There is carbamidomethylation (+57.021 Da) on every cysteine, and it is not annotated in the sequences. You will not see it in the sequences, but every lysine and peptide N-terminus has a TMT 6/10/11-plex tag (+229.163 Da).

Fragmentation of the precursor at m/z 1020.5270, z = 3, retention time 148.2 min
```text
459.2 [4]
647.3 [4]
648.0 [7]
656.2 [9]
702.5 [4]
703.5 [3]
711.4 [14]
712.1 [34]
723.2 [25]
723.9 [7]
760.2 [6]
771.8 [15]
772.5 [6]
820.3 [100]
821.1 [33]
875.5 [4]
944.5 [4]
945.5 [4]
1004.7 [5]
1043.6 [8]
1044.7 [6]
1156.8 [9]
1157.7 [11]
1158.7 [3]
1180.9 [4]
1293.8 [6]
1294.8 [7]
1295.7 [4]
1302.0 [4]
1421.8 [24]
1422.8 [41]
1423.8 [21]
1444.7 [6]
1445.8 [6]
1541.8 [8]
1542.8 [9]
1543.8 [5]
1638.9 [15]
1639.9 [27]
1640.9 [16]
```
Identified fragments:
ion	m/z
y12	1444.7
y12(2+)	723.2
y13 +P	1541.8
y13(2+)	771.8
y14 +P	1638.9
y14(2+)	820.3
b2 +ND	459.2
b6	944.5
b7 +V	1043.6
b8 +L	1156.8
b9 +H	1293.8
b9(2+)	647.3
b10 +Q	1421.8
b10(2+)	711.4
b11(2+) +P	760.2
y4-H2O	702.5
b7 M+1	1044.7
y12 M+1	1445.8
y13 M+1	1542.8
Candidates, best first:
* NDIEWGVLHQPPPPAGSEEGSAWK - good, 90%
PTMs: only the fixed ones | Molecular formula: C133[13C]8H209N33[15N]2O41 | Precursor error: +1.2 ppm | Intensity explained: 52% | Bonds covered: 8 of 23 | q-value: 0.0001 | Neutral mass: 3058.559 Da | Residues the ladder does not order: N1-D2, I3-G6, P13-K24

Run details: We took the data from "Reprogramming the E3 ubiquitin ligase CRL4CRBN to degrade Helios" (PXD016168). Sample source (organism): Homo sapiens. Sample conditions: run type: fraction series; strain: Jurkat; material: cells; health: T-cell acute lymphoblastic leukemia cell line; time: 4 hours; tmt channels: vehicle (DMSO) x3, ALV1 1 µM, ALV2 1 µM; fraction: 14. The proteins were cleaved with trypsin. The mass spectrometer used was Orbitrap Fusion Lumos, with CID as the fragmentation method. Fragments were measured at unit resolution, so match them within 0.5 m/z.